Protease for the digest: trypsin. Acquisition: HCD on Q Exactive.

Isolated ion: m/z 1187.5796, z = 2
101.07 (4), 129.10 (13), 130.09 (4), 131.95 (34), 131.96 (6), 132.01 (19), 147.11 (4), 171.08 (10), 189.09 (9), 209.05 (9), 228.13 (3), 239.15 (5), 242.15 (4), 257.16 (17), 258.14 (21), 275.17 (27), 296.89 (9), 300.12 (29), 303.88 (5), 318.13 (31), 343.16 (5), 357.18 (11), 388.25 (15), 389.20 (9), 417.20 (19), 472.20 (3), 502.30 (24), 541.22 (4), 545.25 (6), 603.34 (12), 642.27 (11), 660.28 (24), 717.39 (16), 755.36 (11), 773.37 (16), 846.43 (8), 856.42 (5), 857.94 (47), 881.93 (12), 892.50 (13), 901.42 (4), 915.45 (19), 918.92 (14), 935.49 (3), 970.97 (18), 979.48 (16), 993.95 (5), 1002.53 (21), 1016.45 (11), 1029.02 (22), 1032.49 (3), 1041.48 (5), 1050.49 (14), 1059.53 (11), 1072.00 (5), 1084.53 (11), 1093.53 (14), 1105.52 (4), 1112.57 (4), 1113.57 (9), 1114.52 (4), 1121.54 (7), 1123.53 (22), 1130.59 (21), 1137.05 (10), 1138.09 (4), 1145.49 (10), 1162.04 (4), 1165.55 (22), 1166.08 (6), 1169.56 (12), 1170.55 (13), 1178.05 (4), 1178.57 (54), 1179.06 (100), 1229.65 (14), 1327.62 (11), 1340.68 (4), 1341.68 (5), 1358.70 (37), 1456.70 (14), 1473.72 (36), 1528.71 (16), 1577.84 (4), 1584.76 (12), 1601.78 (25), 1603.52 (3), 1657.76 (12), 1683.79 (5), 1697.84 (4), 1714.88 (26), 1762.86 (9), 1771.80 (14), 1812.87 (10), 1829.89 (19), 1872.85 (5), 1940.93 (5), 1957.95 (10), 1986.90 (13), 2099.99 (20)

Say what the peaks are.
ion	m/z
y1 +K	147.11
y2 +Q	275.17
y3 +L	388.25
y4 +N	502.30
y5 +T	603.34
y6 +N	717.39
y7 +E	846.43
y8 +R	1002.53
y9 +Q	1130.59
y10 +V	1229.65
y11 +E	1358.70
y12 +D	1473.72
y13 +Q	1601.78
y14 +L	1714.88
y14 2+	857.94
y15 +D	1829.89
y15 2+	915.45
y16 +Q	1957.95
y16 2+	979.48
y17 2+ +V	1029.02
y18 2+ +E	1093.53
y19 2+ +S	1137.05
b2 +TS	189.09
b3 +E	318.13
b4 +V	417.20
b5 +Q	545.25
b6 +D	660.28
b7 +L	773.37
b8 +Q	901.42
b9 +D	1016.45
b10 +E	1145.49
b13 +VQR	1528.71
b14 +E	1657.76
b15 +N	1771.80
b16 +T	1872.85
b17 +N	1986.90
b17 2+	993.95
b18 +L	2099.99
b18 2+	1050.49
b19 2+ +Q	1114.52
y1-H2O	129.10
y1-NH3	130.09
y2-H2O	257.16
y2-NH3	258.14
y9-H2O	1112.57
y9-NH3	1113.57
y11-H2O	1340.68
y11-NH3	1341.68
y12-NH3	1456.70
y13-NH3	1584.76
y14-NH3	1697.84
y15-NH3	1812.87
y16-NH3	1940.93
y16-NH3 2+	970.97
y18-H2O 2+	1084.53
b2-H2O	171.08
b3-H2O	300.12
b6-H2O	642.27
b7-H2O	755.36
b18-H2O 2+	1041.48
b19-H2O 2+	1105.52
a4	389.20
p-H2O 2+	1178.57
p-NH3 2+	1179.06
internal-VQ	228.13
internal-LQ	242.15
internal-VQD	343.16
internal-EVQ	357.18
internal-EVQD	472.20
immonium Q	101.07

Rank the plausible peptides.
TSEVQDLQDEVQRENTNLQK
Reliability: high, 99%

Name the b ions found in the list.
b2, b3, b4, b5, b6, b7, b8, b9, b10, b13, b14, b15, b16, b17, b18 and b19.

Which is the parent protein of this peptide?
Epidermal growth factor receptor substrate 15 (EPS15, P42566), residues 367 to 386.